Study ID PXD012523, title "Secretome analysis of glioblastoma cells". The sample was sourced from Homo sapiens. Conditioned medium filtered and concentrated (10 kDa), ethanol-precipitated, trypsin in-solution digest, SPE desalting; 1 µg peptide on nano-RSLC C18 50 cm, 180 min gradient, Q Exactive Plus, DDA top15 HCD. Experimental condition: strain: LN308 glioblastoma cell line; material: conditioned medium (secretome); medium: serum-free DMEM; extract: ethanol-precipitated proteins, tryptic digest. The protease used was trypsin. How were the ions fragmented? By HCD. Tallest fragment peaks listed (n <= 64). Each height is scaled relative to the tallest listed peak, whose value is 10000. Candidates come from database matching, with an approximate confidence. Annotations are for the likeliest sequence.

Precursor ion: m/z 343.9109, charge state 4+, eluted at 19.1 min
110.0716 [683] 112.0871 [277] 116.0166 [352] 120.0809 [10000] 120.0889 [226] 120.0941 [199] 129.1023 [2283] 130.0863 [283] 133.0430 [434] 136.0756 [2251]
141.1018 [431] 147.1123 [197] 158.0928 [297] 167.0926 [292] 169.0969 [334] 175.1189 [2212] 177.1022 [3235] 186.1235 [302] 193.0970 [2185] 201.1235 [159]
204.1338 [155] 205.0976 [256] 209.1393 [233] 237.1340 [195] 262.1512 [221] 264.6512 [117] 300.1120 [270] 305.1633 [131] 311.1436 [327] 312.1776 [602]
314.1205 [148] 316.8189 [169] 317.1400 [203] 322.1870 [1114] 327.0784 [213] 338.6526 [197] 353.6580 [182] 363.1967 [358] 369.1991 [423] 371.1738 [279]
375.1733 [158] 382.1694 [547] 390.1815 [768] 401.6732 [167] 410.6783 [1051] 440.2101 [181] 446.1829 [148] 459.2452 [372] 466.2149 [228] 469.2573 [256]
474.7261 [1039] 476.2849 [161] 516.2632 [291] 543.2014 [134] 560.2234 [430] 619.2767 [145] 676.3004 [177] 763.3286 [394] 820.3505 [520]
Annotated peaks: 175.12: y1; 369.20: y2; 516.26: y3; 676.30: y4; 338.65: y4²⁺; 763.33: y5; 382.17: y5²⁺; 820.35: y6; 410.68: y6²⁺; 474.73: y7²⁺; 316.82: y7³⁺; 371.17: y8³⁺; 390.18: y9³⁺; 205.10: b2; 158.09: y1-NH3; 401.67: y6-H2O²⁺; 466.21: y7-NH3²⁺; 177.10: a2; 186.12: int(KG); 110.07: immonium H; 112.09: immonium R-NH3; 120.08: immonium F; 133.04: immonium C(cam); 136.08: immonium Y
Suggested sequence: GFGYKGSC(+57.02)FH(+57.02)R
Confidence: 70%
Precursor neutral mass: 1371.614 Da